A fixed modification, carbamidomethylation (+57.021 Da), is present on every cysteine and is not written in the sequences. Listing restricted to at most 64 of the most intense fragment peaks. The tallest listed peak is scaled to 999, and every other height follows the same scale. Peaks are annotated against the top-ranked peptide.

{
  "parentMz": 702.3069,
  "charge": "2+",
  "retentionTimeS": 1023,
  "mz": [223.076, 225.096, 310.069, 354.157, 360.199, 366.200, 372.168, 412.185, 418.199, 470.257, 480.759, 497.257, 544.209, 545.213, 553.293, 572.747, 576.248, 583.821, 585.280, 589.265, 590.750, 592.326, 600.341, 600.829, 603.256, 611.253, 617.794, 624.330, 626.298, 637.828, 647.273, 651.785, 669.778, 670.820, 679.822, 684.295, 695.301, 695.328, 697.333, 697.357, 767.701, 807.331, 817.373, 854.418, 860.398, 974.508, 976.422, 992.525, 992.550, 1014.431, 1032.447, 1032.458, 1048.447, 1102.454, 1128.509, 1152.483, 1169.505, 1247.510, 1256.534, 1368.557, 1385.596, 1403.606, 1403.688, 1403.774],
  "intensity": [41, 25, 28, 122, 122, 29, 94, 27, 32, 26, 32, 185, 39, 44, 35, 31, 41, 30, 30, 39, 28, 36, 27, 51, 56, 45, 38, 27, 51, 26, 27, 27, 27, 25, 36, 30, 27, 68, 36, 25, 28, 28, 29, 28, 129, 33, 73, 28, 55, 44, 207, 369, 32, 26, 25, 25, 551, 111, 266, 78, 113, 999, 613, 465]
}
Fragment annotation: 360.199 (y3 +GQR) | 497.257 (y4 +H) | 626.298 (y5 +E) | 697.333 (y6 +A) | 860.398 (y7 +Y) | 1032.447 (y9 +GD) | 1169.505 (y10 +H) | 1256.534 (y11 +S) | 372.168 (b3 +FSH) | 544.209 (b5 +GD) | 1014.431 (y9-H2O) | 1152.483 (y10-NH3) | 576.248 (y10-H2O++) | 354.157 (b3-H2O) | 1403.606 (precursor)
Peptide: FSHGDYAEHGQR
Estimated confidence: 0.99
Mods: none; Formula: C60H82N20O20; Theoretical neutral mass: 1402.6014 Da; Precursor mass error: -1.6 ppm; Cleavages seen: 8 of 11; Taxon: Escherichia coli; Measured neutral mass: 1402.599 Da; Specificity: one end was not made by the enzyme

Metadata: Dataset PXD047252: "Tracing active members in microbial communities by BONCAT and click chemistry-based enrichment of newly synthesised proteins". The study covers Saccharomyces cerevisiae and Escherichia coli str. K-12 substr. W3110. The sample: extract: newly synthesised protein eluate (amino acid-blocked streptavidin beads). Digest: trypsin. The experiment used Bruker Daltonics timsTOF series as its mass spectrometer.